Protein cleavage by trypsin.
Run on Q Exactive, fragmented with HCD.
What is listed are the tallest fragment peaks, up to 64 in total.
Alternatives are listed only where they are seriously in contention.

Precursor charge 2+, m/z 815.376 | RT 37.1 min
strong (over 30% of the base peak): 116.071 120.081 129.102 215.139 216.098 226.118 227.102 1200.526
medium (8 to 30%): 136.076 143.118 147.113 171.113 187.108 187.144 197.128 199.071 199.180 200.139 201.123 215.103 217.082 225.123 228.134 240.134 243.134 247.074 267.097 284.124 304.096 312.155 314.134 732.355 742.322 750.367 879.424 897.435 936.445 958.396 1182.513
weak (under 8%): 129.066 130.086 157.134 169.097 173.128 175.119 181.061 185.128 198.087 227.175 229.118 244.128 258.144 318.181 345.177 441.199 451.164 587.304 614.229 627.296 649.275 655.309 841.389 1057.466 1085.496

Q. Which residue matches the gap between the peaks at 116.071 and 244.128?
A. Between the peaks lies a gap of 128.057, matching glutamine (Q), for which the residue mass is 128.059.

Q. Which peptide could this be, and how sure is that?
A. EISEKYFGMDVSQP
Confidence: 99%

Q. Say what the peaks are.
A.
116.071	y1+
244.128	y2+
243.134	b2+
587.304	b5+
750.367	b6+
897.435	b7+
1085.496	b9+
1200.526	b10+
226.118	y2-H2O+
227.102	y2-NH3+
314.134	y3-NH3+
225.123	b2-H2O+
312.155	b3-H2O+
441.199	b4-H2O+
732.355	b6-H2O+
879.424	b7-H2O+
936.445	b8-H2O+
1182.513	b10-H2O+
215.139	a2+
169.097	VS-H2O internal
173.128	IS-CO internal
187.108	VS internal
198.087	SQ-H2O internal
199.071	SE-H2O internal
201.123	IS internal
215.103	DV internal
216.098	SQ internal
217.082	SE internal
240.134	EK-H2O internal
247.074	MD internal
258.144	EK internal
304.096	GMD internal
345.177	SEK internal
451.164	FGMD internal
120.081	imm. F
136.076	imm. Y

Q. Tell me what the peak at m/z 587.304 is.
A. m/z 587.304 is b5+: the first 5 residues (EISEK), charge 1+.